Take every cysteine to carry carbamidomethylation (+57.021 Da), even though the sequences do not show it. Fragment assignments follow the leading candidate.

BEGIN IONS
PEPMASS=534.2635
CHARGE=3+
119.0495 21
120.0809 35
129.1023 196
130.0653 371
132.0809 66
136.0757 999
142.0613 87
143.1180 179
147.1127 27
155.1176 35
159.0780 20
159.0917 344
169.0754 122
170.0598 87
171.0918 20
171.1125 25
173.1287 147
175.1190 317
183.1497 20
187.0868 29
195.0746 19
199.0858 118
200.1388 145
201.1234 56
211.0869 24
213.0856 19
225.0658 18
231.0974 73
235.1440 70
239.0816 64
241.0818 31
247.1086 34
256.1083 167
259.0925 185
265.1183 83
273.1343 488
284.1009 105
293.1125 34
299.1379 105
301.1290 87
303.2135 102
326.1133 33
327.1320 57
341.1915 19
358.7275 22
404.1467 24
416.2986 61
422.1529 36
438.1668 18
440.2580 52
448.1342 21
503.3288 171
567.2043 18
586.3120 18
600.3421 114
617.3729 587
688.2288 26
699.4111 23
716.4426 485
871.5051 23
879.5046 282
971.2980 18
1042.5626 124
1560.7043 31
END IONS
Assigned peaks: 175.1190: y1 | 303.2135: y2 | 416.2986: y3 | 503.3288: y4 | 617.3729: y5 | 716.4426: y6 | 358.7275: y6++ | 879.5046: y7 | 440.2580: y7++ | 1042.5626: y8 | 586.3120: y9++ | 301.1290: b2 | 200.1388: y3-NH3++ | 600.3421: y5-NH3 | 699.4111: y6-NH3 | 284.1009: b2-NH3 | 273.1343: a2 | 173.1287: internal SI-CO | 201.1234: internal SI | 231.0974: internal EE-CO | 241.0818: internal EE-H2O | 259.0925: internal EE | 265.1183: internal EY-CO | 293.1125: internal EY | 299.1379: internal YY-CO | 327.1320: internal YY | 404.1467: internal EEY-H2O | 422.1529: internal EEY | 136.0757: imm Y | 159.0917: imm W
Putative IDs:
* NWEEYYVNSIKR (prob. 0.98)
Mods: none | Protein match: Activator of Hsp90 ATPase AHSA1-like N-terminal domain-containing protein (BJF96_g2998, A0A2J8EUH5) | Location: 306-317 | Taxon: Verticillium dahliae | Neutral mass: 1599.769 Da

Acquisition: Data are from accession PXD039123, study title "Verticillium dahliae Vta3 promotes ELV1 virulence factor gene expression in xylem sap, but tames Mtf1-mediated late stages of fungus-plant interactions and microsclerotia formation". In terms of species, the sample is from Verticillium dahliae JR2. Protease for the digest: trypsin. MS instrument: Q Exactive HF. Charge deconvolution was applied to those fragments whose charge was readable.